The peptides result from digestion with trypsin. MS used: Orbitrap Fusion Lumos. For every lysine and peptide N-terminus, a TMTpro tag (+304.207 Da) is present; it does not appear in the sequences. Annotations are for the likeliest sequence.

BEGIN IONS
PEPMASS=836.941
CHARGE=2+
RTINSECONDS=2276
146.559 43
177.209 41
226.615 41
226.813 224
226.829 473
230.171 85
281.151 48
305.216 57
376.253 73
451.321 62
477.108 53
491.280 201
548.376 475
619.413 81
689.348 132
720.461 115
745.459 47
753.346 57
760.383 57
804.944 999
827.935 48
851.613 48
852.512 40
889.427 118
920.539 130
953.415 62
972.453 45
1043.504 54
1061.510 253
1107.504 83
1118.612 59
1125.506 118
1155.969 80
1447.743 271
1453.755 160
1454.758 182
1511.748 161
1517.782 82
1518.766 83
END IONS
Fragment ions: 305.22 (intact tag), 376.25 (b1), 451.32 (y1), 491.28 (b2), 548.38 (y2), 619.41 (y3), 689.35 (b4-CH4SO), 720.46 (y4), 753.35 (b4), 760.38 (b5-CH4SO), 804.94 (parent-CH4SO++), 827.94 (parent-H2O++), 889.43 (b6-CH4SO), 920.54 (y6), 953.42 (b6), 1061.51 (b8-CH4SO), 1107.50 (b8-H2O), 1118.61 (y8-CH4SO), 1125.51 (b8)
Peptide: ADM(+15.99)DAETAPK
P(correct): 0.99
Lower-ranked matches: -
PTMs: oxidation on M3
Bonds covered: 7 of 9
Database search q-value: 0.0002